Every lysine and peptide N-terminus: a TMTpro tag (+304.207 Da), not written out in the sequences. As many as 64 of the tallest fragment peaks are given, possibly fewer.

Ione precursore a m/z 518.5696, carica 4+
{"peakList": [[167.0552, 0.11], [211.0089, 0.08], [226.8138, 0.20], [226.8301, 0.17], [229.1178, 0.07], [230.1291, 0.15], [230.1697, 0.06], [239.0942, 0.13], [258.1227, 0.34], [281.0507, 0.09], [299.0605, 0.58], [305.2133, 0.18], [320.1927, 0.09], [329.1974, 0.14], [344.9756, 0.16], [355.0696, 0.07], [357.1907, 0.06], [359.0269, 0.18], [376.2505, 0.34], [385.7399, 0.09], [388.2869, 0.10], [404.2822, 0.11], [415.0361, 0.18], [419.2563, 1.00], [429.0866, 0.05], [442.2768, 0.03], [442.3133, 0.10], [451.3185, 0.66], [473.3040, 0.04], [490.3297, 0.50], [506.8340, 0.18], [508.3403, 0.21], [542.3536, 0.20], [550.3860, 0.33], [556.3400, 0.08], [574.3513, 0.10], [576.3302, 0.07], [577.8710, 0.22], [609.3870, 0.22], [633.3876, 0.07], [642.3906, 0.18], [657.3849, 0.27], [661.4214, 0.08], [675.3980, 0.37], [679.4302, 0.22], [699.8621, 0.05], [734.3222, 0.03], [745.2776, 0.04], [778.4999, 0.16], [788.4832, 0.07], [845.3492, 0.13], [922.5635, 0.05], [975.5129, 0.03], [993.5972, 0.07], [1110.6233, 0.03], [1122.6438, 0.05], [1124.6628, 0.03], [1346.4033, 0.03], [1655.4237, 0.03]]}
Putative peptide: APTTLEAAEKK
Certainty: 99%
Formula: C74[13C]21H162N16[15N]6O27
Error: -0.6 ppm
Cleavages seen: 10 of 10
Taxon: Bdellovibrio bacteriovorus
Precursor neutral mass: 2070.249 Da
Explained peaks:
305.2133,tag ion
376.2505,b1
442.3133,y2^2+
451.3185,y1
473.3040,b2
506.8340,y3^2+
542.3536,y4^2+
556.3400,b3-H2O
574.3513,b3
577.8710,y5^2+
633.3876,y6-H2O^2+
642.3906,y6^2+
657.3849,b4-H2O
675.3980,b4
788.4832,b5

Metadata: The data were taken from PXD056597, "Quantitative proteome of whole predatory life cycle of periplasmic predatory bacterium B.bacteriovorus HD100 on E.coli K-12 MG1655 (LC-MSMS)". Source species: Bdellovibrio bacteriovorus HD100. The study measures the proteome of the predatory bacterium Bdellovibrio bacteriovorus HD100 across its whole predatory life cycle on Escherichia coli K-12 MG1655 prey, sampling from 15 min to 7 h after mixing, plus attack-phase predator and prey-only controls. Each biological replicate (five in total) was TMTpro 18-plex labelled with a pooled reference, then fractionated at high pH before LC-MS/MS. Sample details: strain: HD100 and K-12 MG1655; material: cell pellet; genotype: wild type; medium: Ca/HEPES buffer. Proteins were subjected to digestion with trypsin. Which instrument? Orbitrap Fusion Lumos.